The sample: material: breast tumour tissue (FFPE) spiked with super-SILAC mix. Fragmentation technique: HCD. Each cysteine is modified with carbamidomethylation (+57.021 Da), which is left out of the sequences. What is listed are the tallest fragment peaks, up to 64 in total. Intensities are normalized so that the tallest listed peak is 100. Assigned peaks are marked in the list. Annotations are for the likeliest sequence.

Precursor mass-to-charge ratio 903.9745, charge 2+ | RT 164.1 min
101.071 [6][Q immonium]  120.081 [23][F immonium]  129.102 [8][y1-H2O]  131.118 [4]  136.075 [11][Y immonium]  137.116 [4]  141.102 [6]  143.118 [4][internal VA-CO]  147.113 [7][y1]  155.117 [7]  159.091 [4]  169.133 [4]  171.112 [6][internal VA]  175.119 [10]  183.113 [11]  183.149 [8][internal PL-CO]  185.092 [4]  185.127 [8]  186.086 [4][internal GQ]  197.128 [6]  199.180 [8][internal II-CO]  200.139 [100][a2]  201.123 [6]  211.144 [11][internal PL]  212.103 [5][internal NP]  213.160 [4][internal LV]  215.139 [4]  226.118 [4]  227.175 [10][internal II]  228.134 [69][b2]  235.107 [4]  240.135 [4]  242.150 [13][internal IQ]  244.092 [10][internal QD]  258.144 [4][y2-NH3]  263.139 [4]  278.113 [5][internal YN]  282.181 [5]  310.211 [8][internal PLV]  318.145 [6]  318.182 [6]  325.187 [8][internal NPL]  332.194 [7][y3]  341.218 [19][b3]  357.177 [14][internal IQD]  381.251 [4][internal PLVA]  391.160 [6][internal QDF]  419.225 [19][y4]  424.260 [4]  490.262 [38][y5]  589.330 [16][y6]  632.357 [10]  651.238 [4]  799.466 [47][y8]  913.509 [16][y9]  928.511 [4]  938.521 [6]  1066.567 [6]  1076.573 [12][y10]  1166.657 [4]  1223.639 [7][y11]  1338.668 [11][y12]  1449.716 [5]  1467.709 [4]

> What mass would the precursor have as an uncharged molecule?
With 1.00728 as the proton mass, (m/z − 1.00728) × 2 = 1805.934 Da.

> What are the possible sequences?
NIIQDFYNPLVASGQK
Match confidence: very strong, 99%

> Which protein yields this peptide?
Claudin-4 (CLDN4, O14493), residues 142 to 157.